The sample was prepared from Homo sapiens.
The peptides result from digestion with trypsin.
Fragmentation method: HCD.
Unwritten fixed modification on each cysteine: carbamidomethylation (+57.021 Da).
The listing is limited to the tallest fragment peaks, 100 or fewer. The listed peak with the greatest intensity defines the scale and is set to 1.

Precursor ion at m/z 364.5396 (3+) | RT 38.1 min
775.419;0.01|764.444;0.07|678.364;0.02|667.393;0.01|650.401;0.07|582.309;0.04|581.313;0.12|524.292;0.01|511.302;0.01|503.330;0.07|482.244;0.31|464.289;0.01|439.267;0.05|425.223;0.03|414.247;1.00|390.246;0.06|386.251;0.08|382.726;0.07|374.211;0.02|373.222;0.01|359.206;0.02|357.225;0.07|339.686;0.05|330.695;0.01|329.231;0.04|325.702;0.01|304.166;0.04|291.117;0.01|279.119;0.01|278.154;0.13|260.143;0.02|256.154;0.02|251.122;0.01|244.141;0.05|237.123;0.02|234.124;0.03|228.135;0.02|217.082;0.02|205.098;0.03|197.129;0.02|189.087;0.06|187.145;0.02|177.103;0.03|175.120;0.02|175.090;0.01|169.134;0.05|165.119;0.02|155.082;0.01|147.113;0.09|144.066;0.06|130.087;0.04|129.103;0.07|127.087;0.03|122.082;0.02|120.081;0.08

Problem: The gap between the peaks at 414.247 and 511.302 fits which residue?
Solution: The gap amounts to 97.055; the matching residue is proline (P) at residue mass 97.053.

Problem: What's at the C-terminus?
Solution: K, that is, lysine.

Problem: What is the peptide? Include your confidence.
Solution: {"RSLGPVGFMK": 0.99}

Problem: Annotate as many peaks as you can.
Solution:
120.081,immonium F
127.087,internal-GP-CO
129.103,y1-H2O
130.087,y1-NH3
147.113,y1
155.082,internal-GP
169.134,internal-PV-CO
177.103,internal-GF-CO
197.129,internal-PV
205.098,internal-GF
244.141,b2
251.122,internal-FM-CO
256.154,b5++
260.143,y2-H2O
278.154,y2
279.119,internal-FM
304.166,internal-VGF
329.231,a3
339.686,y6++
357.225,b3
386.251,a4
414.247,b4
425.223,y3
482.244,y4
511.302,b5
581.313,y5
667.393,b7
678.364,y6

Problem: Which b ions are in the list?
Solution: b2, b3, b4, b5 and b7.

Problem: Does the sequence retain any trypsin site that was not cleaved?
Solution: The peptide has 1, after R1.

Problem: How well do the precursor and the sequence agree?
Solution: The theoretical m/z is 364.5392, which gives an error of +1.1 ppm.

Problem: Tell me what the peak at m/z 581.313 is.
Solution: The signal at m/z 581.313 is annotated y5: the last 5 residues (VGFMK), charge 1+.